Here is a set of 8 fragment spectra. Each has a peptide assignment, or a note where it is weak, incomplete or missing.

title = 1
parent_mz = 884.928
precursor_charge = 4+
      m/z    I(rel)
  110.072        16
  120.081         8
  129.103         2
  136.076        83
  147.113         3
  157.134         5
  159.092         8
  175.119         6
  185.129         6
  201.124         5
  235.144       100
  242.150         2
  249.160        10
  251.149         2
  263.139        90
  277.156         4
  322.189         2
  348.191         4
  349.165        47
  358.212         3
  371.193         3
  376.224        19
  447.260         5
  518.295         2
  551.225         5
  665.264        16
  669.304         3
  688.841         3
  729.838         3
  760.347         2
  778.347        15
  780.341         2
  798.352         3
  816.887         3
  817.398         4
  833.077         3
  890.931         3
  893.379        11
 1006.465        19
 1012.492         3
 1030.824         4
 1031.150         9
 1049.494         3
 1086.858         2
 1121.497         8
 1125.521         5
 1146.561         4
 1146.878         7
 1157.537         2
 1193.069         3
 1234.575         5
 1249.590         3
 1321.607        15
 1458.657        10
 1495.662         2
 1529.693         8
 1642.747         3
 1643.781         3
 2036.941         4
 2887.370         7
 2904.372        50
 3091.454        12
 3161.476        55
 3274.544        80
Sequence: VYLAADPDREGEAIAWHLAHSLDLDLNSDC[+71.0371]R
Est. probability: 90%
Alternatives: none
Peak annotations: 235.144 -> a2; 263.139 -> b2; 136.076 -> imm Y; 3274.544 -> y29; 3161.476 -> y28; 2904.372 -> y25; 349.165 -> y2; 376.224 -> b3; 1006.465 -> y8; 665.264 -> y5; 110.072 -> imm H; 1321.607 -> y11; 778.347 -> y6; 893.379 -> y7; 1458.657 -> y12; 249.160 -> int YL-CO; 1031.150 -> y27³⁺ 13C; 1121.497 -> y9; 159.092 -> imm W; 1529.693 -> y13; 2887.370 -> y25-NH3; 185.129 -> int LA; 175.119 -> y1; 447.260 -> b4; 1234.575 -> y10; 551.225 -> y4; 201.124 -> int SL; 157.134 -> int LA-CO; 277.156 -> int YL; 1030.824 -> y27³⁺; 1146.561 -> y30³⁺; 2036.941 -> y17; 348.191 -> int YLA; 358.212 -> b3-H2O; 729.838 -> y12²⁺; 371.193 -> int LAAD; 760.347 -> y6-H2O; 251.149 -> int HL; 322.189 -> int HLA; 518.295 -> b5

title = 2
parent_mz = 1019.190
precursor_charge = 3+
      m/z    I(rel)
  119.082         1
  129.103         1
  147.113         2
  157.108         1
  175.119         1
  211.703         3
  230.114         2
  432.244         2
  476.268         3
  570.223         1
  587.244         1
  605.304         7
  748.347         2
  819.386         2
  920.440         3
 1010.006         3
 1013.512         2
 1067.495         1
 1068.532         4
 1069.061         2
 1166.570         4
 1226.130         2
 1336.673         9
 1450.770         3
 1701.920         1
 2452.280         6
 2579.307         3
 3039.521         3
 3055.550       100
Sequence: RPMGPVHVNVPLREPLMPDLSDEPFGR
Est. probability: 60%
Alternatives: other (prob. 40%)
Peak annotations: 3055.550 -> prec; 605.304 -> y5; 476.268 -> y4; 920.440 -> y8; 1013.512 -> prec-NH3³⁺; 1226.130 -> b22²⁺; 157.108 -> y1-H2O; 175.119 -> y1

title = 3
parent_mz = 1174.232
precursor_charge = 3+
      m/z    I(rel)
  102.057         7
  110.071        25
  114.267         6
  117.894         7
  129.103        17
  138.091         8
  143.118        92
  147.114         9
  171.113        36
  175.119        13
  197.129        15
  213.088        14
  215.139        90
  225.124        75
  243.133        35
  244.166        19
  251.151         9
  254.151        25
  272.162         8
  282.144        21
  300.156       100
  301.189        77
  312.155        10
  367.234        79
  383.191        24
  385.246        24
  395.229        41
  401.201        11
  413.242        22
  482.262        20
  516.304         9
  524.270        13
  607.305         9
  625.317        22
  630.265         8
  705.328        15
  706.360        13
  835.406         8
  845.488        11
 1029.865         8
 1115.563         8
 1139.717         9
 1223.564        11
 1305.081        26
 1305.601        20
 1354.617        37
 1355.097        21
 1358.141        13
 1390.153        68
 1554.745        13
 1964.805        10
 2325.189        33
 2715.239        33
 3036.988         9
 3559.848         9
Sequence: ELGIETVAVYSEADKDALHVQMADEAFC[+71.0371]IGPK
Est. probability: 90%
Alternatives: none
Peak annotations: 300.156 -> b3; 143.118 -> int LG-CO; 215.139 -> a2; 301.189 -> y3; 225.124 -> b2-H2O; 1390.153 -> y25²⁺; 395.229 -> b4-H2O; 1354.617 -> y24²⁺; 171.113 -> int LG; 243.133 -> b2; 2715.239 -> b25; 1305.081 -> y23²⁺; 110.071 -> imm H; 385.246 -> a4; 625.317 -> b6-H2O; 413.242 -> b4; 282.144 -> b3-H2O; 244.166 -> y2; 129.103 -> y1-H2O; 1358.141 -> b25²⁺; 1554.745 -> y28²⁺; 524.270 -> b5-H2O; 401.201 -> int GIET; 1223.564 -> y22²⁺; 147.114 -> y1; 251.151 -> int LH; 272.162 -> a3; 102.057 -> a1

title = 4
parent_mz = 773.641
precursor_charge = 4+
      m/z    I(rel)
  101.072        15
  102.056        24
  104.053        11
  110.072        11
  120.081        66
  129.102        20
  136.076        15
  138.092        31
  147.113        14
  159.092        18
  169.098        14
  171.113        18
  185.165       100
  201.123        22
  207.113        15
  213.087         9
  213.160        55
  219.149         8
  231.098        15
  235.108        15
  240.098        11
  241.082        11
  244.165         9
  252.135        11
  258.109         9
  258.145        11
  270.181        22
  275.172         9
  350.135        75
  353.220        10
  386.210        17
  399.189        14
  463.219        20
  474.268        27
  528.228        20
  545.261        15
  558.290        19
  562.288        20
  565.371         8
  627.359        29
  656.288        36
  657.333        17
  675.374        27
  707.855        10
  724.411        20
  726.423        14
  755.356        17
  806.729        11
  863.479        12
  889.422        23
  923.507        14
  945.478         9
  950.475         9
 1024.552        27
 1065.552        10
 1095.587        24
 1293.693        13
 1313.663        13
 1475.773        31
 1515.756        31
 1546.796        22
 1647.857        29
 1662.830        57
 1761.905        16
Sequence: LVSFDIPATEEQVFTTSMATAQHIAQQK
Est. probability: 99%
Alternatives: none
Peak annotations: 185.165 -> a2; 350.135 -> int SFD; 120.081 -> imm F; 1662.830 -> y15; 213.160 -> b2; 656.288 -> int PATEEQ; 138.092 -> y2²⁺; 1515.756 -> y14; 675.374 -> b6; 474.268 -> y4; 1024.552 -> y9; 1095.587 -> y10; 102.056 -> imm E; 129.102 -> y1-H2O; 562.288 -> b5; 724.411 -> y6; 528.228 -> int PATEE; 463.219 -> int SFDI; 386.210 -> y3-NH3; 657.333 -> y12²⁺; 1761.905 -> y16; 207.113 -> int SF-CO; 235.108 -> int SF; 231.098 -> int TE; 101.072 -> imm Q; 923.507 -> y8; 399.189 -> int PATE; 169.098 -> int PA; 147.113 -> y1; 1313.663 -> y12; 258.145 -> y2-NH3; 104.053 -> imm M; 110.072 -> imm H; 240.098 -> int EQ-H2O; 707.855 -> y13²⁺; 275.172 -> y2; 258.109 -> int EQ; 213.087 -> int TE-H2O; 945.478 -> y17²⁺

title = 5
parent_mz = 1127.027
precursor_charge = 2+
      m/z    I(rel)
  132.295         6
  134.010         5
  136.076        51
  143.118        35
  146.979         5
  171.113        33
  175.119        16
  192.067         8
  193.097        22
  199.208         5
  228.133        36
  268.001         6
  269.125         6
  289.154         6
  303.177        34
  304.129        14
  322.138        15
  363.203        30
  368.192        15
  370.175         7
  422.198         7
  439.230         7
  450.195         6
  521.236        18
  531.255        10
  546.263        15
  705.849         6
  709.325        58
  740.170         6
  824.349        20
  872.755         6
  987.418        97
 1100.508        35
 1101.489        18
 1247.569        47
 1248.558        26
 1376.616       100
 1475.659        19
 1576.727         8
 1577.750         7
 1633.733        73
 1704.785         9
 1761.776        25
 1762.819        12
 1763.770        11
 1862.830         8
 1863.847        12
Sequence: AVGYTGAGTVEFIYDYNEQR
Est. probability: 99%
Alternatives: none
Peak annotations: 1376.616 -> y10; 987.418 -> y7; 1633.733 -> y13; 709.325 -> y5; 136.076 -> imm Y; 1247.569 -> y9; 228.133 -> b3; 1100.508 -> y8; 143.118 -> a2; 303.177 -> y2; 171.113 -> b2; 824.349 -> y6; 1475.659 -> y11; 175.119 -> y1; 546.263 -> y4; 322.138 -> int GYT; 304.129 -> int GYT-H2O; 1863.847 -> y16 13C; 531.255 -> b6-H2O; 1704.785 -> y14; 1862.830 -> y16; 1576.727 -> y12

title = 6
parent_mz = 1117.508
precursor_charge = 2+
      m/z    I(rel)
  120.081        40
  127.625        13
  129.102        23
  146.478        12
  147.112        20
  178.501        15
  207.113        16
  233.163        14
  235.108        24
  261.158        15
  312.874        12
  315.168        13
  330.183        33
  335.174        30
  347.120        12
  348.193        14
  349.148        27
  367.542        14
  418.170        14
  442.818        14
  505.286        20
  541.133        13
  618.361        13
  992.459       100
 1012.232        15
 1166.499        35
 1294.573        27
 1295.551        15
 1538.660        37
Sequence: LFSFNSPFGAC[+71.0371]PTC[+71.0371]DGLGMK
Est. probability: 90%
Alternatives: none
Peak annotations: 992.459 -> y9; 120.081 -> imm F; 1538.660 -> y14; 1166.499 -> y10; 330.183 -> b3-H2O; 335.174 -> y3; 1294.573 -> y12; 349.148 -> int SFN; 235.108 -> int FS; 129.102 -> y1-H2O; 147.112 -> y1; 505.286 -> y5; 207.113 -> int FS-CO; 261.158 -> b2; 348.193 -> b3; 233.163 -> a2

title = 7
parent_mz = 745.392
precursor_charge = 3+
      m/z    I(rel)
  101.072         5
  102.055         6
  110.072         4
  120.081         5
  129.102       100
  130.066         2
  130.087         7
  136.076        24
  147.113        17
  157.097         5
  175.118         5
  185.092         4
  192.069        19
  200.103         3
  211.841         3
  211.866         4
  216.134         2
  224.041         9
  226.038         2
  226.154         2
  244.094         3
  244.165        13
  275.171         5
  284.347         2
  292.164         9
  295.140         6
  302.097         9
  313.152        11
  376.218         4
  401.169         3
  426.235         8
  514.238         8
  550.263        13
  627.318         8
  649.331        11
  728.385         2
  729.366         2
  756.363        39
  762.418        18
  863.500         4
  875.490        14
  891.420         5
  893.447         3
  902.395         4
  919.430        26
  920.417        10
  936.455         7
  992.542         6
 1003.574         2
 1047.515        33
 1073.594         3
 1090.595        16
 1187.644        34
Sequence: RDQNIEYKPSQIIVC[+71.0371]TGAK
Est. probability: 90%
Alternatives: none
Peak annotations: 129.102 -> y1-H2O; 756.363 -> b6; 1187.644 -> y11; 1047.515 -> b8; 919.430 -> b7; 136.076 -> imm Y; 762.418 -> y7; 147.113 -> y1; 1090.595 -> y10; 875.490 -> y8; 550.263 -> y5; 649.331 -> y6; 313.152 -> int PSQ; 292.164 -> int YK; 627.318 -> b5; 514.238 -> b4; 426.235 -> int PSQI; 130.087 -> y1-NH3; 295.140 -> int PSQ-H2O; 102.055 -> imm E; 157.097 -> int PS-CO; 275.171 -> y3; 101.072 -> imm Q; 376.218 -> y4; 185.092 -> int PS; 902.395 -> b7-NH3; 244.094 -> int DQ; 1003.574 -> y9; 226.154 -> int KP

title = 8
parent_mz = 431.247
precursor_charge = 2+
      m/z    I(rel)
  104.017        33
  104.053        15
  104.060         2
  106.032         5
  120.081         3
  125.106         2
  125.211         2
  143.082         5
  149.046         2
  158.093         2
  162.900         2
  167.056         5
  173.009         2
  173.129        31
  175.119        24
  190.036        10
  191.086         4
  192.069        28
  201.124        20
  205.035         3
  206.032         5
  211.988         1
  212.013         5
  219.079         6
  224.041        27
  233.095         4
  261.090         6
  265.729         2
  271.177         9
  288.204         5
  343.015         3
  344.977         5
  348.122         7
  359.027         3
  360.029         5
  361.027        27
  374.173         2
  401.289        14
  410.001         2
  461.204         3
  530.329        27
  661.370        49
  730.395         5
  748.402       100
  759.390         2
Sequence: ISMEILR
Est. probability: 95%
Alternatives: ISMELIR (prob. 5%)
Mass alone cannot separate the I and L versions.
Peak annotations for the first candidate: 748.402 -> y6; 661.370 -> y5; 173.129 -> a2; 530.329 -> y4; 175.119 -> y1; 201.124 -> b2; 104.053 -> imm M; 401.289 -> y3; 271.177 -> y2-NH3; 348.122 -> int SME; 261.090 -> int ME; 219.079 -> int SM; 730.395 -> y6-H2O; 288.204 -> y2; 233.095 -> int ME-CO; 191.086 -> int SM-CO; 461.204 -> b4; 374.173 -> int MEI; 158.093 -> y1-NH3

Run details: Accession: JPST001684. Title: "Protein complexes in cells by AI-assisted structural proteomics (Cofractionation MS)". Species of origin: Bacillus subtilis subsp. subtilis str. 168. Protease: trypsin. Acquired on Q Exactive.